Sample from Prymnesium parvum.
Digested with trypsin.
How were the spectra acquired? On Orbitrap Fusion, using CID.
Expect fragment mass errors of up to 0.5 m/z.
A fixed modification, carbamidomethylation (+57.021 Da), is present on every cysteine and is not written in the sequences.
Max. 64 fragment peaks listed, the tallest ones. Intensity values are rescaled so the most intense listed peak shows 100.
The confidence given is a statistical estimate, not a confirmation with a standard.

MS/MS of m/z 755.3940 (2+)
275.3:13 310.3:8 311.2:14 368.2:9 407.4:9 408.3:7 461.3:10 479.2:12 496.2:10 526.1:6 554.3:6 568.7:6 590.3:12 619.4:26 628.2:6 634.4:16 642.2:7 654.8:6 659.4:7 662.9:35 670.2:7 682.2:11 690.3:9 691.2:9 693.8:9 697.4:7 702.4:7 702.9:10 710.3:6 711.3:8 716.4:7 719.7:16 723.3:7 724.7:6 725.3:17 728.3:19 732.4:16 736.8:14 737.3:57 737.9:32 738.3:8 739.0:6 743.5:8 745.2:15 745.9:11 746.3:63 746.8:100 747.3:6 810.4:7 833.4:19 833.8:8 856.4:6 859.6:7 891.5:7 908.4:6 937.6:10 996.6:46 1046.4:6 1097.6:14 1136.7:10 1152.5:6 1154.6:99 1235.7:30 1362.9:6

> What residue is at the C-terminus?
The residue is lysine (K).

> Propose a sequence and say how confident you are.
ANGLGTYTLSAADKK - very strong, 99%

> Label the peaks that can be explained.
y2	275.3
y4	461.3
b6-H2O	496.2
y6	619.4
y12++	634.4
b7-H2O	659.4
y13++	662.9
y7	732.4
prec-H2O++	746.8
y8	833.4
b9	891.5
y9	996.6
y10	1097.6
y11-H2O	1136.7
y11	1154.6
b13	1235.7

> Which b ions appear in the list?
b9 and b13.

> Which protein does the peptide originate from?
Uncharacterized protein (AB1Y20_015426, A0AB34JYC4), residues 142 to 156.